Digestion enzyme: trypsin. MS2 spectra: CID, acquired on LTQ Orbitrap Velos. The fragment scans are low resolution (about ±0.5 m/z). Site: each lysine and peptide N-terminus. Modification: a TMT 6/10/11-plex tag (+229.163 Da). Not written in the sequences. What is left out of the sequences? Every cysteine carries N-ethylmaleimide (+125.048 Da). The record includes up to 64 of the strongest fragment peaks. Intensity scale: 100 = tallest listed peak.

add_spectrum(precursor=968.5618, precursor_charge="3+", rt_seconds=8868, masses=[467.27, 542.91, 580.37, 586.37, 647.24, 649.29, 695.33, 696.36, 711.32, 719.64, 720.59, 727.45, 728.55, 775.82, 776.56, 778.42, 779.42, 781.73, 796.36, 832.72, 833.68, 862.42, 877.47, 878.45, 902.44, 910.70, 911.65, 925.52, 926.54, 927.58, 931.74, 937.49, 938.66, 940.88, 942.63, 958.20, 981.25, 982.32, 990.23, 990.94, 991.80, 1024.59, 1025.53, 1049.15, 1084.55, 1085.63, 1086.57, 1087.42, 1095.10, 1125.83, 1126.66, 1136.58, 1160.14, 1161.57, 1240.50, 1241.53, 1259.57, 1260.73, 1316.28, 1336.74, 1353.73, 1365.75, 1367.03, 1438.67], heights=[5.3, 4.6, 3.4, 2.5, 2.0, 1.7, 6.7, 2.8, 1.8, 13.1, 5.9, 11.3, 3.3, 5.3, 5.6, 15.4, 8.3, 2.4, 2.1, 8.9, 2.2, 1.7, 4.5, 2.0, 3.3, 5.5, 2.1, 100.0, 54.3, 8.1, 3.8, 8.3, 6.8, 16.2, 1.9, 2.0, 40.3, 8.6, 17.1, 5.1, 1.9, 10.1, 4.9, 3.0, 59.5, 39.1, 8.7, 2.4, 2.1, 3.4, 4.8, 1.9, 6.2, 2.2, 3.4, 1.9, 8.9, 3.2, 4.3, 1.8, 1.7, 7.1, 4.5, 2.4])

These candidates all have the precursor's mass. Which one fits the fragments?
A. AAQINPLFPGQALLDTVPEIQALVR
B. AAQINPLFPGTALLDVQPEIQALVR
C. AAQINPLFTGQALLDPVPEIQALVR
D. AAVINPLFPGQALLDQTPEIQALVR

AAQINPLFPGQALLDTVPEIQALVR, labeled A. In terms of matched b and y ions, the counts are 13 for A, 8 for B, 7 for C and 3 for D.

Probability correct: 99%
Assignments: y5 (586.37), y8 (925.52), y9 (1024.59), y12 (1353.73), y17++ (910.70), b5 (727.45), b7 (937.49), b8 (1084.55), b12++ (719.64), b14++ (832.72), b16++ (940.88), b17++ (990.23), b22++ (1259.57), b17-H2O++ (981.25), b5 iso1 (728.55), y8 iso1 (926.54), y9 iso1 (1025.53), b8 iso1 (1085.63)